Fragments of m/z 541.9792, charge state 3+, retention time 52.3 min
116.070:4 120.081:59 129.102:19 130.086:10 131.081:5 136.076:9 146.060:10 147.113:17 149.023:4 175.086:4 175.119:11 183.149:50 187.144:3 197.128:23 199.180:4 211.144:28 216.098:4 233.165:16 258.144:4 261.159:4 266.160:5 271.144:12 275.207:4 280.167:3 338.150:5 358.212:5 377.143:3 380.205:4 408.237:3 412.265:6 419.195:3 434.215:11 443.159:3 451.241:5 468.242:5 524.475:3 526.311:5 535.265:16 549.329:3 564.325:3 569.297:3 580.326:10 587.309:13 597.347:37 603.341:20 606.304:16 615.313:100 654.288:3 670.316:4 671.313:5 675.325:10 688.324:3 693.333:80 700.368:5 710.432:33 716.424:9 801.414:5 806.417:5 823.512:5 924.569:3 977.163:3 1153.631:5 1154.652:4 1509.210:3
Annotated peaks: y1 +K at 147.113, y2 +K at 275.207, y3 +H at 412.265, y4 +N at 526.311, y5 +A at 597.347, y6 +I at 710.432, y7 +L at 823.512, y8 +T at 924.569, y10 +ND at 1153.631, b2 +LP at 211.144, b6 at 700.368, b7 +T at 801.414, y1-18 at 129.102, y1-17 at 130.086, y5-17 at 580.326, a2 at 183.149, int. PLF at 358.212, int. FND at 377.143, int. NHK at 380.205, int. ANHK at 451.241, imm F at 120.081
Proposed peptides:
1) LPLFNDTLIANHKK (confidence 0.98)
Monoisotopic mass: 1622.9144 Da
Explained intensity: 41%
Backbone bonds with an ion: 10 of 13
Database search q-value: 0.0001
Stretches of unproven order: L1-P2, L3-F4, N5-D6

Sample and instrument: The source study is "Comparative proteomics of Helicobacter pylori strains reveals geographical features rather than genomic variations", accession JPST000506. Conditions of this sample: organism: Helicobacter pylori. Protease for the digest: trypsin.